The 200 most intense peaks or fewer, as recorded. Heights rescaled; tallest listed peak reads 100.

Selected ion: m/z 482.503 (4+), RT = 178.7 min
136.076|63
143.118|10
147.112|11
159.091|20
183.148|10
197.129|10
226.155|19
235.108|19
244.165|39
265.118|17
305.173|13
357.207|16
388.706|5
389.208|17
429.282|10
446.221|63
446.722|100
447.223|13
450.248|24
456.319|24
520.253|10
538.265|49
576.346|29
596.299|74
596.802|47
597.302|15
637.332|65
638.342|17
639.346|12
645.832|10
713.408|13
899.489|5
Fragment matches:
  136.076 immonium Y
  147.112 y1
  159.091 immonium W
  226.155 y2-18
  235.108 a2
  244.165 y2
  357.207 y6^2
  429.282 y4
  450.248 y7^2
  520.253 b4-18
  538.265 b4
  576.346 y5
  596.299 y9^2
  596.802 y9^2 isotope
  597.302 y9^2 2nd isotope
  637.332 b5
  645.832 y10^2
  713.408 y6
  899.489 y7
Hits:
#1 DFKFVVYEWHFGKPK: very high
Modifications: none; Formula: C97H131N21O21; Calculated mass: 1925.9828 Da; Explained intensity: 63%; Bonds covered: 9 of 14; Protein: Branched-chain amino acids ABC transporter-periplasmic leucine binding subunit (livK, Q88NR4); Position in protein: 351-365; Protein's organism: Pseudomonas putida; Observed mass: 1925.983 Da; Order not shown by the fragments: D1-F4, Y7-E8, G12-K13

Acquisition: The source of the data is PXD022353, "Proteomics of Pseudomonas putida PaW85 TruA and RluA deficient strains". Organism of origin: Pseudomonas putida KT2440. Recorded for this sample: strain: PaW85 (KT2440 isogenic); material: whole cells; genotype: truA deletion; medium: M9 glucose + casamino acids; time: mid-log phase. Digested with trypsin. The peptides were measured on LTQ Orbitrap XL.